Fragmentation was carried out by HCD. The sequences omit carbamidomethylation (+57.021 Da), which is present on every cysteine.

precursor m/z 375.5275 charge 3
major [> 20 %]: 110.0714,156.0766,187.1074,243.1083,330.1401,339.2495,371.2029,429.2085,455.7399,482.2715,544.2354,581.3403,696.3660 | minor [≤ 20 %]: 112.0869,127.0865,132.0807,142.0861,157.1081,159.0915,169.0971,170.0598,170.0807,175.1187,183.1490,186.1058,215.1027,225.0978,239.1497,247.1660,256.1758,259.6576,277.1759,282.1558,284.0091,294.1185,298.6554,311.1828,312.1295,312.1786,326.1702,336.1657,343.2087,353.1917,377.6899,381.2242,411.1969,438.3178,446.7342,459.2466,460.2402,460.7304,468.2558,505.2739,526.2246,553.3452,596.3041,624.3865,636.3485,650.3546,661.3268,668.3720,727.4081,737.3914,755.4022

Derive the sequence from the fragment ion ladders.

The neutral mass is 1123.561 Da for the 3+ precursor at m/z 375.5275.

y fragments, read from the C-terminus, starting with one water and one proton (19.018):
y1 156.0766: +137.0588 = H
y2 243.1083: +87.0317 = S
y3 330.1401: +87.0318 = S
y4 429.2085: +99.0684 = V
y5 544.2354: +115.0269 = a mass that would fit D
The whole peptide (MH+) lies 580.33 above the last y ion, matching a gap (residues unknown)

With a proton (1.007) as the starting point, the b ladder from the N-terminus reads:
b2 215.1027: +214.0954 = a gap that may be D + V (this step gives no order)
b3 371.2029: +156.1002 = R
b4 468.2558: +97.0529 = P
b5 581.3403: +113.0845 = L/I
b6 696.3660: +115.0257 = a mass that would fit D

Putting the steps together: {214.0954}RPL{115.0257}VSSH. This is not a full sequence. Leu and Ile weigh the same, so both are written L.

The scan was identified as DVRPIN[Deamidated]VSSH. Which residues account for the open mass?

Gap 214.0954 -> DV (214.095)
Gap 115.0257 -> N[Deamidated] (115.027)
Peptide mass: 1123.562 Da (calculated).

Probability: 99%
Annotated peaks: 156.0766 = y1; 243.1083 = y2; 330.1401 = y3; 429.2085 = y4; 544.2354 = y5; 377.6899 = y7(2+); 455.7399 = y8(2+); 505.2739 = y9(2+); 215.1027 = b2; 371.2029 = b3; 186.1058 = b3(2+); 468.2558 = b4; 581.3403 = b5; 696.3660 = b6; 225.0978 = y2-18; 312.1295 = y3-18; 411.1969 = y4-18; 526.2246 = y5-18; 446.7342 = y8-18(2+); 353.1917 = b3-18; 187.1074 = a2; 343.2087 = a3; 553.3452 = a5; 668.3720 = a6; 256.1758 = int VR; 326.1702 = int PIN[Deamidated]; 482.2715 = int RPIN[Deamidated]; 110.0714 = imm H; 112.0869 = imm R-17